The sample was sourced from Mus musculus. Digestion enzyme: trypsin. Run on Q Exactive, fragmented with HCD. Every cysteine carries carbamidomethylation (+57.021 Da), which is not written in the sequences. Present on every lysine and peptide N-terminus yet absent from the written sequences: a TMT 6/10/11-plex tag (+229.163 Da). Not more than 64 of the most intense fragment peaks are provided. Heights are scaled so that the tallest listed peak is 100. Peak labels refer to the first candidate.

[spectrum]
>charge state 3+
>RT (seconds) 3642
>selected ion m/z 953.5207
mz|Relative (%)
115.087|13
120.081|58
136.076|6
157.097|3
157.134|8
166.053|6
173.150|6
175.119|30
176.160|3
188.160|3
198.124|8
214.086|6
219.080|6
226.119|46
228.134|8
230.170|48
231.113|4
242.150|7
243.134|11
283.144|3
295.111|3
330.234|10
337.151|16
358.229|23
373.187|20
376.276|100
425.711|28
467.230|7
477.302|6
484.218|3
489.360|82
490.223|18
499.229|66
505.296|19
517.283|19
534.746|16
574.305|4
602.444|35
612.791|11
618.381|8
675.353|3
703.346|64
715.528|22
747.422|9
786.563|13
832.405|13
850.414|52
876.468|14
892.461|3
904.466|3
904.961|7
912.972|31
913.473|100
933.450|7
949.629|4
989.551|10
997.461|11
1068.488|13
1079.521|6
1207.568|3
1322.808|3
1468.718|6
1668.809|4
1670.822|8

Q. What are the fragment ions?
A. 376.276 (y1), 489.360 (y2), 602.444 (y3), 715.528 (y4), 786.563 (y5), 949.629 (y6), 517.283 (b3), 574.305 (b4), 703.346 (b5), 850.414 (b6), 1068.488 (b8), 832.405 (b6-H2O), 933.450 (b7-CH4SO), 675.353 (a5), 157.097 (internal VG), 198.124 (internal PQ-CO), 219.080 (internal M(ox)A), 226.119 (internal PQ), 228.134 (internal AVG), 242.150 (internal GAI), 243.134 (internal IE), 295.111 (internal FM(ox)), 373.187 (internal PQF), 120.081 (Imm-F), 136.076 (Imm-Y), 230.170 (intact tag)

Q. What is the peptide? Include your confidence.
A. TADGEFM(ox)AVGAIEPQFYALLLK
Assignment confidence: 0.99
Other contenders: nothing close

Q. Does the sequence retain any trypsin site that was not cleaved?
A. None.

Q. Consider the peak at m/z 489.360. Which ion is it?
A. Ion y2 is the peak at m/z 489.360: the last 2 residues (LK), charge 1+.

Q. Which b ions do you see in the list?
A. b3, b4, b5, b6 and b8.

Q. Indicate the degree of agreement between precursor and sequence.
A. The calculated m/z comes out at 953.5187, for an error of +2.1 ppm.